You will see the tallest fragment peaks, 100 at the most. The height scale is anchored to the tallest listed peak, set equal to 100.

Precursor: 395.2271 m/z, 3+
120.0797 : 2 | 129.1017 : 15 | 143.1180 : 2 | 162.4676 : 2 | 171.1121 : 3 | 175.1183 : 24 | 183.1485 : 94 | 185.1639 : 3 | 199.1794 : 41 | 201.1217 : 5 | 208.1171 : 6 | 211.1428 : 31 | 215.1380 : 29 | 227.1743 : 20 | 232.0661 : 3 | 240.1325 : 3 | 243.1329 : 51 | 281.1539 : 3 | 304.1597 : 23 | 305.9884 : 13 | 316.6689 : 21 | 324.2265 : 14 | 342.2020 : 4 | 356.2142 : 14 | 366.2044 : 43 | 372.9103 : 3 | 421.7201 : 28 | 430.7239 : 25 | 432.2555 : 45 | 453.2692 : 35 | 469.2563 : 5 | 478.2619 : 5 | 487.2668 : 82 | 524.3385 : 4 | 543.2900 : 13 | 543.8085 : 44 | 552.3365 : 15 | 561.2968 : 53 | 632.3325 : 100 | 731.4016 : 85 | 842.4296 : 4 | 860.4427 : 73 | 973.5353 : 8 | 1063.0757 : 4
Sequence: PLLEVAEKER
Posterior probability: 99%
Formula: C52H90N14O17
Theoretical neutral mass: 1182.6608 Da
Precursor mass error: -1.2 ppm
Share of listed intensity explained: 95%
Backbone bonds with an ion: 9 of 9
From protein: Olfactomedin-like protein 3 (OLFML3, Q9NRN5)
Location: 64-73
Precursor neutral mass: 1182.659 Da
Residues the ladder does not order: none
Annotation:
632.3325 → y5
183.1485 → a2
731.4016 → y6
487.2668 → y8^2+
860.4427 → y7
561.2968 → y4
243.1329 → int(LE)
432.2555 → y3
543.8085 → y9^2+
366.2044 → y6^2+
199.1794 → int(LL-CO)
453.2692 → b4
211.1428 → b2
215.1380 → int(LE-CO)
421.7201 → y7-H2O^2+
430.7239 → y7^2+
175.1183 → y1
304.1597 → y2
316.6689 → y5^2+
227.1743 → int(LL)
552.3365 → b5
324.2265 → b3
356.2142 → int(LLE)
543.2900 → y4-H2O
973.5353 → y8
208.1171 → y3-NH3^2+
478.2619 → y8-H2O^2+
842.4296 → y7-H2O
524.3385 → a5
342.2020 → int(LEV)
171.1121 → int(VA)
281.1539 → y4^2+
143.1180 → int(VA-CO)

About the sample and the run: The sample material stems from Homo sapiens. Spectra were acquired by HCD fragmentation.